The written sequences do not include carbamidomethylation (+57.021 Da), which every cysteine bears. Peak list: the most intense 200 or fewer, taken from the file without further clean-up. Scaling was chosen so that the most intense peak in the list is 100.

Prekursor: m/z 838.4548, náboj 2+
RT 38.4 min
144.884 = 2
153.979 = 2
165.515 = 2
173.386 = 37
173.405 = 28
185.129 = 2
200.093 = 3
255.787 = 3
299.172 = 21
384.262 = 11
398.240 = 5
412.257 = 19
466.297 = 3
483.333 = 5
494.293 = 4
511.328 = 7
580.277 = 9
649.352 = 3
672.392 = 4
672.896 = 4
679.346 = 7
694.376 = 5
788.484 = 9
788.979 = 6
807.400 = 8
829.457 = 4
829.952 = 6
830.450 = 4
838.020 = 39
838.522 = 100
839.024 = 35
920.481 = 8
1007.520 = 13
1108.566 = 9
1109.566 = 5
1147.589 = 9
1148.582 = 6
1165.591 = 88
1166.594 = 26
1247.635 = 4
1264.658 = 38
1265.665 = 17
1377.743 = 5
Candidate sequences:
* LANLVGTSLQVNFDGK, confident, 99%
Elemental formula: C74H122N20O24; Calculated mass: 1674.8941 Da; Precursor error: +0.6 ppm; Explained intensity: 54%; Bonds covered: 10 of 15; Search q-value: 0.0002; Neutral mass: 1674.895 Da; Residues whose order the peaks leave open: L1-A2, N12-K16
Interpreted peaks: 1165.59 = y11, 1264.66 = y12, 1166.59 = y11 13C, 299.17 = b3, 412.26 = b4, 1265.67 = y12 13C, 1007.52 = y9, 384.26 = a4, 1147.59 = y11-H2O, 580.28 = y5, 1108.57 = y10, 807.40 = y7, 920.48 = y8, 511.33 = b5, 679.35 = y6, 1148.58 = y11-H2O 13C, 829.95 = parent-NH3^2, 483.33 = a5, 1109.57 = y10 13C, 398.24 = int ANLV, 1377.74 = y13, 830.45 = parent-NH3^2 13C, 1247.64 = y12-NH3, 829.46 = parent-H2O^2, 185.13 = b2

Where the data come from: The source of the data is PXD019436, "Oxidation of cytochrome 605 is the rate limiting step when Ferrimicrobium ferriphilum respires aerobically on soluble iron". The sample derives from Ferrimicrobium acidiphilum DSM 19497. The digestion used trypsin. Data were collected with HCD fragmentation on Orbitrap Fusion.